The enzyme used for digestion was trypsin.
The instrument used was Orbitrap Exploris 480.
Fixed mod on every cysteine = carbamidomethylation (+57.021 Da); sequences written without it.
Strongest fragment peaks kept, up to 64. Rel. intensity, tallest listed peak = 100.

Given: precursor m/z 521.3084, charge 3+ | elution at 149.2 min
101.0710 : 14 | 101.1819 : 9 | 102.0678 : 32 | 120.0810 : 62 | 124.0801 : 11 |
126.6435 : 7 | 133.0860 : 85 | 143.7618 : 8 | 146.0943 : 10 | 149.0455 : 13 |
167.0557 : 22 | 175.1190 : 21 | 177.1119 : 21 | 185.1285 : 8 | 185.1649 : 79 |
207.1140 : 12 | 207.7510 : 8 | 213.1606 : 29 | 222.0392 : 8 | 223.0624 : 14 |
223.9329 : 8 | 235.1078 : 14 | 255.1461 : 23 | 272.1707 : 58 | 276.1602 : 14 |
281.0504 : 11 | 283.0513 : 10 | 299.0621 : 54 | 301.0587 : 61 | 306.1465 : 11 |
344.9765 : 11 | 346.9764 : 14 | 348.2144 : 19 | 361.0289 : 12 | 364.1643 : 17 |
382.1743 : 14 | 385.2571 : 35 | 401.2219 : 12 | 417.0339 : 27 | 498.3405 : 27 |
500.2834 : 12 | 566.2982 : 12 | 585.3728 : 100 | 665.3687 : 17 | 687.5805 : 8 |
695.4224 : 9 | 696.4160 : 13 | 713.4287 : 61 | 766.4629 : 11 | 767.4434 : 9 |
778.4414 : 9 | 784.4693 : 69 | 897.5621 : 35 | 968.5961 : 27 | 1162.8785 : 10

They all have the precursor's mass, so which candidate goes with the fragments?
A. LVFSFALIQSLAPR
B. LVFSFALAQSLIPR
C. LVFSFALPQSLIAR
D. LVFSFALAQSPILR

LVFSFALAQSLIPR, labeled B. Totals of matched b and y ions: 8 for A, 12 for B, 7 for C and 10 for D.

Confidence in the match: 99%
Matched peaks:
* 101.07 = imm(Q)
* 120.08 = imm(F)
* 175.12 = y1
* 185.13 = int(AL)
* 185.16 = a2
* 207.11 = int(FS-CO)
* 213.16 = b2
* 235.11 = int(FS)
* 255.15 = y2-NH3
* 272.17 = y2
* 306.15 = int(SFA)
* 348.21 = y6-H2O 2+
* 364.16 = int(FSF-H2O)
* 382.17 = int(FSF)
* 385.26 = y3
* 498.34 = y4
* 585.37 = y5
* 665.37 = b6
* 695.42 = y6-H2O
* 696.42 = y6-NH3
* 713.43 = y6
* 766.46 = y7-H2O
* 767.44 = y7-NH3
* 778.44 = b7
* 784.47 = y7
* 897.56 = y8
* 968.60 = y9